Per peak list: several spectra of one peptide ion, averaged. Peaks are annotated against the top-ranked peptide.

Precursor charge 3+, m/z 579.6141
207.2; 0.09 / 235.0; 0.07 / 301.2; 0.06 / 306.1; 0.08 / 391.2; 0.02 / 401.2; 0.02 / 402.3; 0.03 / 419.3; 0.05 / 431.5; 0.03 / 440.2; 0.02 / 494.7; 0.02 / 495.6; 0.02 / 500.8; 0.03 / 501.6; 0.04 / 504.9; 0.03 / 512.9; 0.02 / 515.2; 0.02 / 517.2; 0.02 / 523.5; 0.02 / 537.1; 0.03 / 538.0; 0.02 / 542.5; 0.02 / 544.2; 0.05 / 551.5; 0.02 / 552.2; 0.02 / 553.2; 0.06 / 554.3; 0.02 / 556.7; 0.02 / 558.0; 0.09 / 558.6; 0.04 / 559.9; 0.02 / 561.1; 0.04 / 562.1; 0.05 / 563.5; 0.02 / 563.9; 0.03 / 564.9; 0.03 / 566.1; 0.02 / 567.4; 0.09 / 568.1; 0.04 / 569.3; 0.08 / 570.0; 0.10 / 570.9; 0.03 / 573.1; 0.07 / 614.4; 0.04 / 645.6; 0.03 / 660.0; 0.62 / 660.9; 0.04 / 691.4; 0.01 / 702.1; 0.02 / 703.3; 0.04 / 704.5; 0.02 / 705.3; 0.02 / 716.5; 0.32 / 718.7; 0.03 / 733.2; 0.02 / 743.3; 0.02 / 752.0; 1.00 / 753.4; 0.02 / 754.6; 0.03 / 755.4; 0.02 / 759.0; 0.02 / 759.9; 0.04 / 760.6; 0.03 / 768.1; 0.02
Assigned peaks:
* 402.3 = y4
* 517.2 = y5
* 614.4 = y6
* 504.9 = y9^2
* 660.0 = y11^2
* 716.5 = y12^2
* 752.0 = y13^2
* 235.0 = b2
* 306.1 = b3
* 419.3 = b4
* 569.3 = y10-18^2
* 207.2 = a2
Match: SFALYFEQHPDSPAK (near certain)
Mods: none | Formula: C81H113N19O24 | Cleavages seen: 7 of 14 | From protein: GDP-Man:Man(3)GlcNAc(2)-PP-Dol alpha-1,2-mannosyltransferase (alg11, O74878) | Protein positions: 297-311 | Organism: Schizosaccharomyces pombe | Stretches of unproven order: S1-F2, Y5-F6, E7-H9, S12-K15

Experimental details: Species of origin: Schizosaccharomyces pombe. The peptide ions were fragmented by CID. Fragments were measured at unit resolution, so match them within 0.5 m/z.